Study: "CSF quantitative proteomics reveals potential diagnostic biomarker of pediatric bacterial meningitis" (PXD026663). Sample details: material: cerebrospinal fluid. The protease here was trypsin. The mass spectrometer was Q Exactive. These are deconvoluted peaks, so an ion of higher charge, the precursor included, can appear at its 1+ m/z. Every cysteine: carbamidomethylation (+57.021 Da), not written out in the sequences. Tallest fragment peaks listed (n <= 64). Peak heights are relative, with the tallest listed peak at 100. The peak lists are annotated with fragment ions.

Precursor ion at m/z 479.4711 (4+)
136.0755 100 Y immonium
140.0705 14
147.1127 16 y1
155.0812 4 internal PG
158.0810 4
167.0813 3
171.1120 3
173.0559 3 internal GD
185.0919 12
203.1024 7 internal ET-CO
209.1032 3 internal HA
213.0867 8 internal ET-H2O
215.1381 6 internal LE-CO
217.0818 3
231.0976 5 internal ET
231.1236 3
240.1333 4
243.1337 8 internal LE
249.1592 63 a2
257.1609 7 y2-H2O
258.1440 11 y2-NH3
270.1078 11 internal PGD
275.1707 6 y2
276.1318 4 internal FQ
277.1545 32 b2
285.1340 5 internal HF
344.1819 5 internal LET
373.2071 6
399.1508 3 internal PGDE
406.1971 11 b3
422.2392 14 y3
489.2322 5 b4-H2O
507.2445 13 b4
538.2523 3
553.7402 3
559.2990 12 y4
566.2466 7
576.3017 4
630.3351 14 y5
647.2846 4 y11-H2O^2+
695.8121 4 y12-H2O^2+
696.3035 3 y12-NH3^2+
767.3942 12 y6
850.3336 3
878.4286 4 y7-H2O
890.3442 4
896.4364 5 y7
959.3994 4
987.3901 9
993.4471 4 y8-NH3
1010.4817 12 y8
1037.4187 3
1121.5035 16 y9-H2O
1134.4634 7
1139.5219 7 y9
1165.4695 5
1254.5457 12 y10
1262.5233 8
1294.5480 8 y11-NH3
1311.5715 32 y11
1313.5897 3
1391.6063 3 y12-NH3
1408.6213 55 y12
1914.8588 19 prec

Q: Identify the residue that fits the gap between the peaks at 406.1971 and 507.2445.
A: Taking the difference yields 101.0474, in agreement with threonine (T), residue mass 101.0477.

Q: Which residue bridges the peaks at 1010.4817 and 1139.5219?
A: Gap 129.0402: glutamate (E), residue mass 129.0426.

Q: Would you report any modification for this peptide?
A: No.

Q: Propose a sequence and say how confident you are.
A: YLETPGDENEHAHFQK
Confidence in the match: 99%
Not ruled out: none